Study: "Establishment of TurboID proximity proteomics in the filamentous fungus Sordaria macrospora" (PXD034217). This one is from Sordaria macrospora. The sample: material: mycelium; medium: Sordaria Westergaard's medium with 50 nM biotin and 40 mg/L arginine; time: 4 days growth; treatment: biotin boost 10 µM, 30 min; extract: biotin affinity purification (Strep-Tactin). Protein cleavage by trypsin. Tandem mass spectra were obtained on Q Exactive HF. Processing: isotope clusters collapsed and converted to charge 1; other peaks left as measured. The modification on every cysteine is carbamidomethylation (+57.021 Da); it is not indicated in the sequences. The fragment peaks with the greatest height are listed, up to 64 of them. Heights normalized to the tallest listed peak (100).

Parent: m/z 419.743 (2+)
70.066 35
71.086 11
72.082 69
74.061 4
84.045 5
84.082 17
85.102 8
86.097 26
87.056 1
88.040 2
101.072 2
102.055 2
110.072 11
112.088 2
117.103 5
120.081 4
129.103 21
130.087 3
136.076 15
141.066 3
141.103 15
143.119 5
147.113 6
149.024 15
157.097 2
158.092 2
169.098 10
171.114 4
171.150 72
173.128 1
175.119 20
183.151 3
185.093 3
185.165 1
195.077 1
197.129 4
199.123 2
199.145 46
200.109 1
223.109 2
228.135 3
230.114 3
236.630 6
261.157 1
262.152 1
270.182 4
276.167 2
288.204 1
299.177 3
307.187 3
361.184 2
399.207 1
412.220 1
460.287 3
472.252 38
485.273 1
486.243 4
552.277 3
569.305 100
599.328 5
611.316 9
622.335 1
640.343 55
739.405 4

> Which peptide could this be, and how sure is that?
VVAPPAER
Conf.: 99%
Alternatives: none in contention

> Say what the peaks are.
imm(P) 70.066, imm(V) 72.082, imm(E-H2O) 84.045, imm(E) 102.055, imm(R-NH3) 112.088, internal-AP-CO 141.103, internal-VA-CO 143.119, y1-NH3 158.092, internal-AP 169.098, internal-VA 171.114, a2 171.150, y1 175.119, b2 199.145, y4++ 236.630, b3 270.182, y4 472.252, y5-NH3 552.277, y5 569.305, y6-H2O 622.335, y6 640.343, y7 739.405